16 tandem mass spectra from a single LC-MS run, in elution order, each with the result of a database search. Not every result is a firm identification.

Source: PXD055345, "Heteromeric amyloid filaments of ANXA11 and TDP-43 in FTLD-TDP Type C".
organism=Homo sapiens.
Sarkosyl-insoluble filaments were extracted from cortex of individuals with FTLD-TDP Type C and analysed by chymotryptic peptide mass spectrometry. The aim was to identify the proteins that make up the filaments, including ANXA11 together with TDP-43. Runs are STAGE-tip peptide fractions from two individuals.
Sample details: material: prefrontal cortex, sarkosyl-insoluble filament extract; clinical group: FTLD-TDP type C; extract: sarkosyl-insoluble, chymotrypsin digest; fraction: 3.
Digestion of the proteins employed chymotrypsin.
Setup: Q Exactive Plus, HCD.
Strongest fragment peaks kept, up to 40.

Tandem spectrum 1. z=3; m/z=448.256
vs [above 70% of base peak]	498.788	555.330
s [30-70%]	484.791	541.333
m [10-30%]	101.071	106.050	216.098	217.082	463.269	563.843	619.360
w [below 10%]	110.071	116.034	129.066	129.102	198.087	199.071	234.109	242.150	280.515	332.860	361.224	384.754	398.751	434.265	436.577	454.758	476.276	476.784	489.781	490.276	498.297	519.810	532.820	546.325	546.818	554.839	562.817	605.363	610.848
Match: NRRKAAVEALQS
Certainty: probable
Modifications: none | Explained intensity: 68% | Precursor neutral mass: 1341.746 Da | Order not shown by the fragments: N1-V7
Peak identities: 106.050 -> y1 | 234.109 -> y2 | 398.751 -> b7++ | 463.269 -> b8++ | 498.788 -> b9++ | 555.330 -> b10++ | 619.360 -> b11++ | 216.098 -> y2-H2O | 217.082 -> y2-NH3 | 454.758 -> b8-NH3++ | 489.781 -> b9-H2O++ | 490.276 -> b9-NH3++ | 546.325 -> b10-H2O++ | 546.818 -> b10-NH3++ | 610.848 -> b11-NH3++ | 242.150 -> int(LQ) | 101.071 -> imm. Q

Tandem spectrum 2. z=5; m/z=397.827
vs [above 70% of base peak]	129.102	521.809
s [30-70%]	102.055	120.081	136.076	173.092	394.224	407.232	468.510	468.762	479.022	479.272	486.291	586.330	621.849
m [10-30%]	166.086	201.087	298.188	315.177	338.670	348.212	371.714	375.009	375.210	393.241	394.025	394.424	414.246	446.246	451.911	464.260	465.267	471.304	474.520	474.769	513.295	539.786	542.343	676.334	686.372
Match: ASRVKAEAEAAREKQRAL isolated at M+1
Certainty: probable
Modifications: none | Explained intensity: 47% | Precursor neutral mass: 1984.099 Da (M+1 peak) | Order not shown by the fragments: A1-R3, A11-L18
Peak identities: 486.291 -> y8++ | 521.809 -> y9++ | 348.212 -> y9+++ | 586.330 -> y10++ | 621.849 -> y11++ | 686.372 -> y12++ | 315.177 -> b3 | 414.246 -> b4 | 542.343 -> b5 | 371.714 -> b7++ | 407.232 -> b8++ | 513.295 -> y9-NH3++ | 298.188 -> b6-H2O++ | 394.025 -> p-H2O^5 | 394.224 -> p-NH3^5 | 471.304 -> int(SRVK) | 102.055 -> imm. E | 394.424 -> p-NH3^5 isotope

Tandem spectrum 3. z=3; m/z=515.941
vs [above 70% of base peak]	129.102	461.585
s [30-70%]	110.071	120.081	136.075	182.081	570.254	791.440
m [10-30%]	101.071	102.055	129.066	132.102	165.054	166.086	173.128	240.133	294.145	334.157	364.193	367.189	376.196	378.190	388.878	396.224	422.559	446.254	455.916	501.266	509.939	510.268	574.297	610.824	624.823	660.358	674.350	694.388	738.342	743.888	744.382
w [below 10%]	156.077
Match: RRC[Carbamidomethyl]GGPAPGVRTVY
Certainty: probable
Modifications: carbamidomethylation on C3 | Explained intensity: 38% | Precursor neutral mass: 1544.801 Da | Order not shown by the fragments: R1-G5, P6-A7, G9-V13
Peak identities: 182.081 -> y1 | 694.388 -> y6 | 791.440 -> y7 | 396.224 -> y7++ | 294.145 -> b5++ | 378.190 -> b7++ | 570.254 -> b5-NH3 | 334.157 -> b6-NH3++ | 738.342 -> b7-NH3 | 574.297 -> b11-NH3++ | 624.823 -> b12-NH3++ | 674.350 -> b13-NH3++ | 509.939 -> p-H2O+++ | 510.268 -> p-NH3+++ | 136.075 -> imm. Y

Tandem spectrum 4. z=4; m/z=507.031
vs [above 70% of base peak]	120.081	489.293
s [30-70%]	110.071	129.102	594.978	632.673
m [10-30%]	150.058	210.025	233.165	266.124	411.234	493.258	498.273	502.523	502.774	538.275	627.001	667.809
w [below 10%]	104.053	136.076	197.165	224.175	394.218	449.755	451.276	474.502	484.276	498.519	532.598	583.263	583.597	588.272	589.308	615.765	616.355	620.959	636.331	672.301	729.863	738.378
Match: KLGIHEDSTNRRRLSEL isolated at M+1
Certainty: probable
Modifications: none | Explained intensity: 33% | Precursor neutral mass: 2024.095 Da (M+1 peak) | Order not shown by the fragments: G3-I4, E6-D7, S8-L17
Peak identities: 616.355 -> y10++ | 411.234 -> y10+++ | 738.378 -> y12++ | 538.275 -> y13+++ | 594.978 -> y15+++ | 632.673 -> y16+++ | 729.863 -> y12-NH3++ | 224.175 -> b2-H2O | 502.523 -> p-NH3++++ | 110.071 -> imm. H | 502.774 -> p-NH3++++ isotope

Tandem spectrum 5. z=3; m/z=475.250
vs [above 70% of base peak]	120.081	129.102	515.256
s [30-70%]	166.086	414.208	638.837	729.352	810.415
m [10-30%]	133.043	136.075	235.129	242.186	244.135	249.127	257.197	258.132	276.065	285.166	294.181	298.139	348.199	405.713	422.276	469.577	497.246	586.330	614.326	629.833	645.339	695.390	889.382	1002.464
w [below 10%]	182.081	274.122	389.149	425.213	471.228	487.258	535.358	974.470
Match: RQETVDC[Carbamidomethyl]LKKF
Certainty: secure
Modifications: carbamidomethylation on C7 | Explained intensity: 75% | Precursor neutral mass: 1422.728 Da | Order not shown by the fragments: R1-Q2
Peak identities: 166.086 -> y1 | 294.181 -> y2 | 422.276 -> y3 | 535.358 -> y4 | 695.390 -> y5 | 348.199 -> y5++ | 810.415 -> y6 | 405.713 -> y6++ | 285.166 -> b2 | 414.208 -> b3 | 515.256 -> b4 | 258.132 -> b4++ | 614.326 -> b5 | 729.352 -> b6 | 889.382 -> b7 | 1002.464 -> b8 | 629.833 -> b10++ | 497.246 -> b4-H2O | 249.127 -> b4-H2O++ | 586.330 -> a5 | 974.470 -> a8 | 469.577 -> p-NH3+++ | 242.186 -> int(LK) | 257.197 -> int(KK) | 274.122 -> int(C[Carbamidomethyl]L) | 276.065 -> int(DC[Carbamidomethyl]) | 389.149 -> int(DC[Carbamidomethyl]L) | 120.081 -> imm. F | 133.043 -> imm. C(cam)

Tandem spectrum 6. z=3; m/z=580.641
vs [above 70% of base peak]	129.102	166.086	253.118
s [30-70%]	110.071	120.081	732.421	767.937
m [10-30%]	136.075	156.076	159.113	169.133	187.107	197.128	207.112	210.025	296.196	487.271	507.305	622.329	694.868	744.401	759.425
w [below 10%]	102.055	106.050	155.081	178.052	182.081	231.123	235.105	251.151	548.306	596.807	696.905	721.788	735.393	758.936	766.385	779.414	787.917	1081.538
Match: LKQHN[Deamidated]SGPNSKPVVSF
Certainty: probable
Modifications: deamidation on N5 | Explained intensity: 60% | Precursor neutral mass: 1738.901 Da | Order not shown by the fragments: L1-H4, S6-G7, P8-K11, P12-V13
Peak identities: 166.086 -> y1 | 253.118 -> y2 | 548.306 -> y5 | 507.305 -> b4 | 622.329 -> b5 | 766.385 -> b7 | 596.807 -> b11++ | 694.868 -> b13++ | 744.401 -> b14++ | 787.917 -> b15++ | 235.105 -> y2-H2O | 735.393 -> b14-H2O++ | 155.081 -> int(GP) | 159.113 -> int(VS-CO) | 169.133 -> int(PV-CO) | 187.107 -> int(VS) | 197.128 -> int(PV) | 296.196 -> int(PVV) | 110.071 -> imm. H | 120.081 -> imm. F

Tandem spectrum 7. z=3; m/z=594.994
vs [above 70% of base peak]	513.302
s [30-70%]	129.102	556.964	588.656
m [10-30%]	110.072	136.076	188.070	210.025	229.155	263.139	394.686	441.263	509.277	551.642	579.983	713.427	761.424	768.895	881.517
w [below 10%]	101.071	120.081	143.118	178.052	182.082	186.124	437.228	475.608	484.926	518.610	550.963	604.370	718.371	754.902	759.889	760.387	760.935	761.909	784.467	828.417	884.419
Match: EDSSRGRLPAGAVRTPL isolated at M+1
Certainty: probable
Modifications: none | Explained intensity: 47% | Precursor neutral mass: 1781.960 Da (M+1 peak) | Order not shown by the fragments: S3-R5, G6-R7, G11-T15, P16-L17
Peak identities: 229.155 -> y2 | 713.427 -> y7 | 784.467 -> y8 | 881.517 -> y9 | 441.263 -> y9++ | 604.370 -> y12++ | 513.302 -> y15+++ | 551.642 -> y16+++ | 394.686 -> b7++ | 760.935 -> y15-NH3++ | 884.419 -> b8-NH3 | 718.371 -> b14-NH3++ | 768.895 -> b15-NH3++ | 588.656 -> p-H2O+++

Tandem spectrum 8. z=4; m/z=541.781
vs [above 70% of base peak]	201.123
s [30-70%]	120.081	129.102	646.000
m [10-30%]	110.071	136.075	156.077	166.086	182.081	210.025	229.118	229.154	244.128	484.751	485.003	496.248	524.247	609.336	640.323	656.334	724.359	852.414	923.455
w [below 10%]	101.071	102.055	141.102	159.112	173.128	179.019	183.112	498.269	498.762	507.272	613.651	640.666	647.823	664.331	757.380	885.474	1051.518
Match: DLPSRTVDTKQAQDLARSY
Certainty: secure
Modifications: none | Explained intensity: 52% | Precursor neutral mass: 2163.095 Da | Order not shown by the fragments: D1-L2, S4-K10, A16-S18
Peak identities: 182.081 -> y1 | 496.248 -> y4 | 609.336 -> y5 | 724.359 -> y6 | 852.414 -> y7 | 923.455 -> y8 | 1051.518 -> y9 | 613.651 -> y16+++ | 646.000 -> y17+++ | 484.751 -> y17++++ | 229.118 -> b2 | 201.123 -> a2 | 656.334 -> int(PSRTVD) | 101.071 -> imm. Q | 136.075 -> imm. Y | 485.003 -> y17++++ isotope

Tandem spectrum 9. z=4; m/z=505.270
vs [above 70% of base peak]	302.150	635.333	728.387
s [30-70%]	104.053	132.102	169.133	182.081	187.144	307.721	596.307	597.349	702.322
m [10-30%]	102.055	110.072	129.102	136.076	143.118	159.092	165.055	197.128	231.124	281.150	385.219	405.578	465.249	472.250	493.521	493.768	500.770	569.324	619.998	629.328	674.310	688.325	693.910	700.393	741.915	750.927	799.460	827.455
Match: RIDSSDEDRISEVRKVL isolated at M+1
Certainty: probable
Modifications: none | Explained intensity: 26% | Precursor neutral mass: 2017.051 Da (M+1 peak) | Order not shown by the fragments: R1-D3, S5-D6, D8-E12, V13-K15
Peak identities: 132.102 -> y1 | 307.721 -> y5++ | 405.578 -> y10+++ | 385.219 -> b3 | 472.250 -> b4 | 674.310 -> b6 | 702.322 -> b12++ | 596.307 -> b15+++ | 629.328 -> b16+++ | 500.770 -> p-NH3++++ | 102.055 -> imm. E

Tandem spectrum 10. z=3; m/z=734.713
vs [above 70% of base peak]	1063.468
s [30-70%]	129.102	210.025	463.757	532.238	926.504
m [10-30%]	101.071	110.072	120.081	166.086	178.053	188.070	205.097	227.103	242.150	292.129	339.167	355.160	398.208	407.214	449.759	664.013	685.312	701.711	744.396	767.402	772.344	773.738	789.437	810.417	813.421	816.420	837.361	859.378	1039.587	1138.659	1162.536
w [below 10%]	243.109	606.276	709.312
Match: AAQKAQSQLLVPEQKDSSSW isolated at M+1
Certainty: probable
Modifications: none | Explained intensity: 54% | Precursor neutral mass: 2201.117 Da (M+1 peak) | Order not shown by the fragments: A1-Q8, P12-Q14, K15-S18
Peak identities: 205.097 -> y1 | 292.129 -> y2 | 709.312 -> y6 | 355.160 -> y6++ | 1063.468 -> y9 | 532.238 -> y9++ | 1162.536 -> y10 | 813.421 -> b8 | 407.214 -> b8++ | 926.504 -> b9 | 463.757 -> b9++ | 1039.587 -> b10 | 1138.659 -> b11 | 398.208 -> b8-H2O++ | 227.103 -> int(PE) | 242.150 -> int(QL) | 685.312 -> int(PEQKDS) | 101.071 -> imm. Q

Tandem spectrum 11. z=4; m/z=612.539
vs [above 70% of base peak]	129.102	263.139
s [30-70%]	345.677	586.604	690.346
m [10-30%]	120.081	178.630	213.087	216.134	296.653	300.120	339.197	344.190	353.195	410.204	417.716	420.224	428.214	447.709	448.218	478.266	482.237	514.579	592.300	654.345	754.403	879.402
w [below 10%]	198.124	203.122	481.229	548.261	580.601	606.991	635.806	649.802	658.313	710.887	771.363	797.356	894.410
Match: RRC[Trioxidation]KLEEMGFKDTDPDSKPF
Certainty: probable
Modifications: trioxidation on C3 | Explained intensity: 61% | Precursor neutral mass: 2446.127 Da | Order not shown by the fragments: R1-K4, M8-F10, K11-D12, P15-D16, S17-K18, P19-F20
Peak identities: 263.139 -> y2 | 478.266 -> y4 | 690.346 -> y6 | 345.677 -> y6++ | 592.300 -> b4 | 296.653 -> b4++ | 353.195 -> b5++ | 417.716 -> b6++ | 482.237 -> b7++ | 649.802 -> b10++ | 771.363 -> b12++ | 514.579 -> b12+++ | 548.261 -> b13+++ | 879.402 -> b14++ | 586.604 -> b14+++ | 344.190 -> b5-H2O++ | 198.124 -> int(SK-H2O) | 213.087 -> int(DP) | 216.134 -> int(SK) | 300.120 -> int(PDS) | 428.214 -> int(PDSK) | 448.218 -> int(GFKD) | 120.081 -> imm. F

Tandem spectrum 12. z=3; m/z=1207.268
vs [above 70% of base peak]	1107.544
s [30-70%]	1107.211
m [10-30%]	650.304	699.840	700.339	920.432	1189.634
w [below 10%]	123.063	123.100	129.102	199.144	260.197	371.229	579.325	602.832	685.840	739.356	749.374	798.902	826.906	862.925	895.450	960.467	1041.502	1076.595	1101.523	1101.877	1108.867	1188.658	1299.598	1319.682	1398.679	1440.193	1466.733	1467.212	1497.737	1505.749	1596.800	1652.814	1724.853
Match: NWVVTAAHC[Carbamidomethyl]GVTTSDVVVAGEFDQGSSSEKIQKL
Certainty: uncertain
Precursor neutral mass: 3618.782 Da
Peak identities: 260.197 -> y2 | 1076.595 -> y10 | 602.832 -> y11++ | 1319.682 -> y12 | 1652.814 -> y15 | 826.906 -> y15++ | 371.229 -> y3-NH3

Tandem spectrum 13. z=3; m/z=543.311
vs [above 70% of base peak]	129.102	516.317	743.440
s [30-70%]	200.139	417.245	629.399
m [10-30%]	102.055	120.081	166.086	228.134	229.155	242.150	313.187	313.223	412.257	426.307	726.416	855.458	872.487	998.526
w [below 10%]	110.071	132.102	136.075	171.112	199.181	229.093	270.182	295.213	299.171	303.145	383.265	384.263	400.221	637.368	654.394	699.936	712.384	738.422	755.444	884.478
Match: AKIINNTENLVREL isolated at M+1
Certainty: secure
Modifications: none | Explained intensity: 62% | Precursor neutral mass: 1626.911 Da (M+1 peak) | Order not shown by the fragments: A1-K2, R12-E13
Peak identities: 132.102 -> y1 | 417.245 -> y3 | 516.317 -> y4 | 629.399 -> y5 | 743.440 -> y6 | 872.487 -> y7 | 200.139 -> b2 | 313.223 -> b3 | 426.307 -> b4 | 654.394 -> b6 | 755.444 -> b7 | 884.478 -> b8 | 998.526 -> b9 | 400.221 -> y3-NH3 | 726.416 -> y6-NH3 | 855.458 -> y7-NH3 | 295.213 -> b3-H2O | 637.368 -> b6-NH3 | 738.422 -> b7-NH3 | 228.134 -> int(IN) | 229.093 -> int(NN) | 102.055 -> imm. E

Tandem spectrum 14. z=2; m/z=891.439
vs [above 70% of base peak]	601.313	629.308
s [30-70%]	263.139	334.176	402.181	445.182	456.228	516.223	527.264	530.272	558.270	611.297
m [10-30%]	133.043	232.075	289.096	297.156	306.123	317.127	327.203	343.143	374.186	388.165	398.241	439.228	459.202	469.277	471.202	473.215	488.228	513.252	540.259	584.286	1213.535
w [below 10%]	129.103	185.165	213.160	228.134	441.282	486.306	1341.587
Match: VLNLQDESFTRGSDSL isolated at M+1
Certainty: uncertain
Precursor neutral mass: 1780.863 Da (M+1 peak)
Peak identities: 1213.535 -> y11 | 1341.587 -> y12 | 213.160 -> b2 | 327.203 -> b3 | 185.165 -> a2

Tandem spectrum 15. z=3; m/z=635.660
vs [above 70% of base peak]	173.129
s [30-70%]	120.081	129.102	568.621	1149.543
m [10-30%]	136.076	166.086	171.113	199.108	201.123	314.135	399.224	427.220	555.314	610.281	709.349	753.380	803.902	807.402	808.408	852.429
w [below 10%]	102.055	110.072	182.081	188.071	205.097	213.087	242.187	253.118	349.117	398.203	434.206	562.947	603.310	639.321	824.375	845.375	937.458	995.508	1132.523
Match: SLPTDLKPDLDVKDNSF isolated at M+1
Certainty: secure
Modifications: none | Explained intensity: 72% | Precursor neutral mass: 1903.958 Da (M+1 peak) | Order not shown by the fragments: S1-L2, D5-L6, P8-D9, K13-N15
Peak identities: 166.086 -> y1 | 253.118 -> y2 | 610.281 -> y5 | 709.349 -> y6 | 824.375 -> y7 | 937.458 -> y8 | 1149.543 -> y10 | 639.321 -> y11++ | 753.380 -> y13++ | 803.902 -> y14++ | 852.429 -> y15++ | 568.621 -> y15+++ | 201.123 -> b2 | 399.224 -> b4 | 1132.523 -> y10-NH3 | 173.129 -> a2 | 171.113 -> int(PT-CO) | 199.108 -> int(PT) | 213.087 -> int(PD) | 242.187 -> int(LK) | 314.135 -> int(PTD) | 427.220 -> int(LPTD) | 555.314 -> int(PTDLK) | 120.081 -> imm. F

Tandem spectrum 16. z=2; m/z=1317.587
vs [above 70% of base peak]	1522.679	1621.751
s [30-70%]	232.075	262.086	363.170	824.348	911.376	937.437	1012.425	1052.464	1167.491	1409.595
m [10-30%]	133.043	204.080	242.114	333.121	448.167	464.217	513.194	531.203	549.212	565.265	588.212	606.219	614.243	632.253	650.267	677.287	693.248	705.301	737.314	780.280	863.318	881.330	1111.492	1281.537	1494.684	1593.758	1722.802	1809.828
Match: LSC[Carbamidomethyl]C[Carbamidomethyl]RFLDDNQIVTSSGDTTC[Carbamidomethyl]AL isolated at M+1
Certainty: secure
Modifications: carbamidomethylation on C3, carbamidomethylation on C4 and carbamidomethylation on C21 | Explained intensity: 79% | Precursor neutral mass: 2633.159 Da (M+1 peak) | Order not shown by the fragments: L1-R5, G17-D18, C21-L23
Peak identities: 363.170 -> y3 | 464.217 -> y4 | 565.265 -> y5 | 737.314 -> y7 | 911.376 -> y9 | 1012.425 -> y10 | 1111.492 -> y11 | 677.287 -> b5 | 824.348 -> b6 | 937.437 -> b7 | 1052.464 -> b8 | 1167.491 -> b9 | 1281.537 -> b10 | 1409.595 -> b11 | 705.301 -> b11++ | 1522.679 -> b12 | 1621.751 -> b13 | 1722.802 -> b14 | 1809.828 -> b15 | 1494.684 -> a12 | 1593.758 -> a13 | 204.080 -> int(C[Carbamidomethyl]A-CO) | 232.075 -> int(C[Carbamidomethyl]A) | 262.086 -> int(TC[Carbamidomethyl]) | 333.121 -> int(TC[Carbamidomethyl]A) | 133.043 -> imm. C(cam)